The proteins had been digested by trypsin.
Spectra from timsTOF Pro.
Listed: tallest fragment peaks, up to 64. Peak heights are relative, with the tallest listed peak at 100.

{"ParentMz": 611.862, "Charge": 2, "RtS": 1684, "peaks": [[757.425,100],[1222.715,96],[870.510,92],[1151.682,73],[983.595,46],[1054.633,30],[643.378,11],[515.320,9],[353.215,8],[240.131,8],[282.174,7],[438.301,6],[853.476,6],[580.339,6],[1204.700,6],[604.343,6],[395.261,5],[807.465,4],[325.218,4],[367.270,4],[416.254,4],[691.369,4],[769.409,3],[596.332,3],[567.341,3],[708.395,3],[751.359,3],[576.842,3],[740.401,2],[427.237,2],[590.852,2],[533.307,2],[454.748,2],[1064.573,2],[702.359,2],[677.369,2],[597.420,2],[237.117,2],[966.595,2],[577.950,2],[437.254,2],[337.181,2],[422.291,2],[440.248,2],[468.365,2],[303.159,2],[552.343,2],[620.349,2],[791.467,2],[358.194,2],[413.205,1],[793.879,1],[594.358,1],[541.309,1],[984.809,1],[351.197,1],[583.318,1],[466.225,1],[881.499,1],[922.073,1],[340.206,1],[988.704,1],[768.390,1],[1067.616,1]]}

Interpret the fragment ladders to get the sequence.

Precursor at m/z 611.862 and 2+, hence neutral mass 1221.709 Da.

y-ion ladder, read starting at the C-terminus, from H2O plus a proton (19.018):
y? 416.254: +397.236 = a gap that this step does not resolve
y? 515.320: +99.066 = V
y? 643.378: +128.058 = Q
y? 757.425: +114.047 = N
y? 870.510: +113.085 = L/I
y? 983.595: +113.085 = L/I
y? 1054.633: +71.038 = A
y? 1151.682: +97.049 = P
From the final y ion to the whole peptide (MH+): 71.03 = A

Series: b; read from: N-terminus; start: a proton (1.007):
b? 240.131: +239.124 = a gap that this step does not resolve
b? 353.215: +113.084 = L/I
b? 580.339: +227.124 = a gap, perhaps A + R, or L/I + N, or Q + V
b? 708.395: +128.056 = Q
b? 807.465: +99.070 = V
Gap from the last b ion to MH+ - H2O: 397.24 = a gap that this step does not resolve

Together the steps give APALLNQV<397.236>, with each open stretch written as its mass. Each L may be isoleucine.

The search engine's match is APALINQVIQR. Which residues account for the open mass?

The gap of 397.236 is IQR, calculated 397.244.
Total: 1221.719 Da calculated, 1221.709 Da from the precursor.

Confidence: high, 99%
Interpreted peaks: 416.254 -> y3 | 515.320 -> y4 | 643.378 -> y5 | 757.425 -> y6 | 870.510 -> y7 | 983.595 -> y8 | 1054.633 -> y9 | 1151.682 -> y10 | 240.131 -> b3 | 353.215 -> b4 | 580.339 -> b6 | 708.395 -> b7 | 807.465 -> b8 | 740.401 -> y6-NH3 | 853.476 -> y7-NH3 | 427.237 -> y7-NH3++ | 691.369 -> b7-NH3 | 325.218 -> a4 | 552.343 -> a6 | 1222.715 -> parent | 395.261 -> internal-PALI